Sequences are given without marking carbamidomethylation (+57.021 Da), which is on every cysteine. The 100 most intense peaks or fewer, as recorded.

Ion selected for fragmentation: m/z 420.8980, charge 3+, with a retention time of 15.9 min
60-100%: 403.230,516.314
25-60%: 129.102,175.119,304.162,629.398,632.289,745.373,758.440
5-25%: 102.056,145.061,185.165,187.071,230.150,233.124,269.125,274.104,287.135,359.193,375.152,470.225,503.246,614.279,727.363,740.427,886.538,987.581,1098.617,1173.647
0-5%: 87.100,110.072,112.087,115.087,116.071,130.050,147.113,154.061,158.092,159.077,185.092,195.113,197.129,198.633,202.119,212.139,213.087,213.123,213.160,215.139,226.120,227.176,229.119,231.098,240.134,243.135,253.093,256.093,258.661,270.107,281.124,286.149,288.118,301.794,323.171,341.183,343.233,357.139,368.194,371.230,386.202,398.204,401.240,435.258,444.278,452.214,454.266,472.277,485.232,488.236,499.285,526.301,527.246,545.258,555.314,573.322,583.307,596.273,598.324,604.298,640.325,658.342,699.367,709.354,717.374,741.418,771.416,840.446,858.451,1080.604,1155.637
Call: SGETKEILVER (high, 99%)
Chemical formula: C53H93N15O20 | Error: +0.0 ppm | Bond coverage: 10 of 10 | From protein: acetyl-CoA C-acyltransferase (SMACR_03432, A0A8S8ZM99) | Taxon: Sordaria macrospora
Peak annotations:
102.056 → imm(E)
112.087 → imm(R-NH3)
145.061 → b2
158.092 → y1-NH3
159.077 → int(GE-CO)
175.119 → y1
185.165 → int(LV-CO)
187.071 → int(GE)
202.119 → y3++
212.139 → int(TK-H2O)
213.087 → int(ET-H2O)
213.160 → int(LV)
215.139 → int(EI-CO)
227.176 → int(IL)
229.119 → int(VE)
230.150 → int(TK)
231.098 → int(ET)
243.135 → int(EI)
256.093 → b3-H2O
258.661 → y4++
270.107 → int(GET-H2O)
274.104 → b3
286.149 → y2-H2O
287.135 → y2-NH3
288.118 → int(GET)
304.162 → y2
341.183 → int(ETK-H2O)
357.139 → b4-H2O
359.193 → int(ETK)
371.230 → int(KEI)
375.152 → b4
386.202 → y3-NH3
403.230 → y3
435.258 → y7-NH3++
472.277 → int(TKEI)
485.232 → b5-H2O
488.236 → int(ETKE)
499.285 → y4-NH3
503.246 → b5
516.314 → y4
604.298 → a6
614.279 → b6-H2O
629.398 → y5
632.289 → b6
717.374 → a7
727.363 → b7-H2O
740.427 → y6-H2O
741.418 → y6-NH3
745.373 → b7
758.440 → y6
840.446 → b8-H2O
858.451 → b8
886.538 → y7
987.581 → y8
1098.617 → y9-H2O
1155.637 → y10-H2O
1173.647 → y10

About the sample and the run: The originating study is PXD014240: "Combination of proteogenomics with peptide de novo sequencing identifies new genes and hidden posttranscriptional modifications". The biological material was derived from Sordaria macrospora. Recorded for this sample: strain: R19027 (wild type); genotype: wild type; genome: PRJNA391581; material: mycelium; time: 7 days; medium: BMM liquid medium; method: trypsin digestion, pH 8. Protease used: trypsin.